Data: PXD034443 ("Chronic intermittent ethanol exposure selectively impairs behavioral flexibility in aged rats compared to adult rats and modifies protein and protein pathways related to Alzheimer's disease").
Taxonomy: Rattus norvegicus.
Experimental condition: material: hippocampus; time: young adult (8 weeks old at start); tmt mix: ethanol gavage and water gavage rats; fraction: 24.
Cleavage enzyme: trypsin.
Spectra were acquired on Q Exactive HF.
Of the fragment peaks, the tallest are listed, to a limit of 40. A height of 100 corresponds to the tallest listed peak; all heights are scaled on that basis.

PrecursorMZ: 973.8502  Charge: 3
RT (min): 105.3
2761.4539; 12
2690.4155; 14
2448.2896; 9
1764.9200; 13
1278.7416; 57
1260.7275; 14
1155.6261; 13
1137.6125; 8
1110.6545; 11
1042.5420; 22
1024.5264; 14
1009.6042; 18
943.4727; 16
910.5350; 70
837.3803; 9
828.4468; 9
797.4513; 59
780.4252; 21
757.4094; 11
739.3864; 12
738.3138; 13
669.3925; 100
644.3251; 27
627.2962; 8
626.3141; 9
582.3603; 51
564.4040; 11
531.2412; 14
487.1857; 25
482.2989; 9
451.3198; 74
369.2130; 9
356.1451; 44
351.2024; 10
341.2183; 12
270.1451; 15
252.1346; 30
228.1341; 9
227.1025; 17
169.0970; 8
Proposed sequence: TDSINILADVLPEEMPATVLQSMK(tmtpro)
Probability: 99%
Modified residues: a TMTpro tag on K24
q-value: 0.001
Protein's organism: Rattus norvegicus
Ions assigned:
y3: 669.3925
y1: 451.3198
y5: 910.5350
y4: 797.4513
y9: 1278.7416
y2: 582.3603
int PEE: 356.1451
int PAT-H2O: 252.1346
b6: 644.3251
int PEEM: 487.1857
b10: 1042.5420
y4-NH3: 780.4252
y6: 1009.6042
int PE: 227.1025
b9: 943.4727
int PAT: 270.1451
b10-H2O: 1024.5264
y9-H2O: 1260.7275
b5: 531.2412
b11: 1155.6261
y13: 1764.9200
int INI: 341.2183
y7: 1110.6545
b7: 757.4094
int PATVL: 482.2989
int PATV: 369.2130
int IN: 228.1341
b8: 828.4468
b6-H2O: 626.3141
b6-NH3: 627.2962
int PA: 169.0970
b11-H2O: 1137.6125